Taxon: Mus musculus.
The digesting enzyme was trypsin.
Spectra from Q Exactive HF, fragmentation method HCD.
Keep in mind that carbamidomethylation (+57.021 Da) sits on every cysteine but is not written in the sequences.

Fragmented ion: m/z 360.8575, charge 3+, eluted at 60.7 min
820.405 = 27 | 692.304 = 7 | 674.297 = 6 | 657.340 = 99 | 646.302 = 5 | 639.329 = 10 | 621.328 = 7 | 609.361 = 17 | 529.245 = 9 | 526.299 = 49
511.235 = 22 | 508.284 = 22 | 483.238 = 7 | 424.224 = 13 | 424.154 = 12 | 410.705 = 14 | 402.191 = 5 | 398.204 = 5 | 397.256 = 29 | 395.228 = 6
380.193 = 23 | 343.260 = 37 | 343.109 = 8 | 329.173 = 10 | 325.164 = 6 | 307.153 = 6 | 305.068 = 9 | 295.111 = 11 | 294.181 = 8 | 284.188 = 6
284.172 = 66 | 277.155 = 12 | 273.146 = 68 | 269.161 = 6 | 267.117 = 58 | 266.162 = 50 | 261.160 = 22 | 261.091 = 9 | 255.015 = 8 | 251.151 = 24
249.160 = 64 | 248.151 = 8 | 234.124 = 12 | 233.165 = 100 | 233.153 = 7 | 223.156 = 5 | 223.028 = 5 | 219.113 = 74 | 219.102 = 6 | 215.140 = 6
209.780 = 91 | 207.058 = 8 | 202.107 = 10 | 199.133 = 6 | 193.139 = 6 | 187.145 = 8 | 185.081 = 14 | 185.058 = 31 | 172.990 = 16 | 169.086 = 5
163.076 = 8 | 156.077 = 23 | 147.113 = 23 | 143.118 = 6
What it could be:
1) FLYMEIHK: 99%
Modifications: none
Formula: C52H77N11O12S
Theoretical neutral mass: 1079.5474 Da
Precursor mass error: +3.0 ppm
Matched intensity: 44%
Backbone bonds with an ion: 6 of 7
Source protein: Complement component C6 (C6, E9Q6D8)
Protein positions: 409-416
Taxon: Mus musculus
Measured neutral mass: 1079.551 Da
Assigned peaks: 147.113 [y1], 199.133 [y3^2], 233.165 [a2], 261.160 [b2], 266.162 [y2-H2O], 284.172 [y2], 329.173 [y5^2], 380.193 [internal EIH], 397.256 [y3], 402.191 [y6-NH3^2], 410.705 [y6^2], 424.154 [internal YME], 424.224 [b3], 508.284 [y4-H2O], 511.235 [internal MEIH], 526.299 [y4], 639.329 [y5-H2O], 657.340 [y5], 820.405 [y6]